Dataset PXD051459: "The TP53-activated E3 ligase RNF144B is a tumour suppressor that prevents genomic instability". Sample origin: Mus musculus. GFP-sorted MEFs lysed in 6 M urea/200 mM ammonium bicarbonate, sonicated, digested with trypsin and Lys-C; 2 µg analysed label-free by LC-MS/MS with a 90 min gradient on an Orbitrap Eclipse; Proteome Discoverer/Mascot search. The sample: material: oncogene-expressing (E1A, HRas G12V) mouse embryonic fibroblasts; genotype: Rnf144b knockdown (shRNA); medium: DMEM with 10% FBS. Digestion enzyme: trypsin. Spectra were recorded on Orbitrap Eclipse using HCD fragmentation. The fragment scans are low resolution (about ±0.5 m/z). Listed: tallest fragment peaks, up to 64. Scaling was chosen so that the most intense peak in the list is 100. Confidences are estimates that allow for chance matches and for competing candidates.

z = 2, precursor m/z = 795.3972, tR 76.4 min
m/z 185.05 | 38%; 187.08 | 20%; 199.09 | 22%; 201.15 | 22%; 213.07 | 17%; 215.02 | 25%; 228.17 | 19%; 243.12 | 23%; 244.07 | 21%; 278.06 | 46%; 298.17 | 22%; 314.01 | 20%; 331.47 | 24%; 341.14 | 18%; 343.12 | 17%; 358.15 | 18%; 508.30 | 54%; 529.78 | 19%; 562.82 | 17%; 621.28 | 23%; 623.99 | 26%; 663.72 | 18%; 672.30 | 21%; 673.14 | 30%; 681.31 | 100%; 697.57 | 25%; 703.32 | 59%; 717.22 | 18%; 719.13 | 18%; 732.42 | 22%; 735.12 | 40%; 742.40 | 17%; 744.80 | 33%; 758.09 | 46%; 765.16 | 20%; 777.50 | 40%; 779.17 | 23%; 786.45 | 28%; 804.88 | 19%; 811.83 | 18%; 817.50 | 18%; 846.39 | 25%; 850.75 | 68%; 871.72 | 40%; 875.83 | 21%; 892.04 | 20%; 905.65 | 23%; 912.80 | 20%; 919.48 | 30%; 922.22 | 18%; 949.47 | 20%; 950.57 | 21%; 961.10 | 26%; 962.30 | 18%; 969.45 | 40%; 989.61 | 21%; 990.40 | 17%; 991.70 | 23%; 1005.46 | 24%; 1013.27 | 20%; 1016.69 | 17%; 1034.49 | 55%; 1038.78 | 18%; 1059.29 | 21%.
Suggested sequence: AIIEEYLHLN(deam)DMK, 55%
Measured neutral mass: 1588.780 Da
Explained peaks:
703.32  y11++
1034.49  y8
508.30  y4
278.06  y2
969.45  b8
185.05  b2
786.45  parent-H2O++
621.28  y5
298.17  b3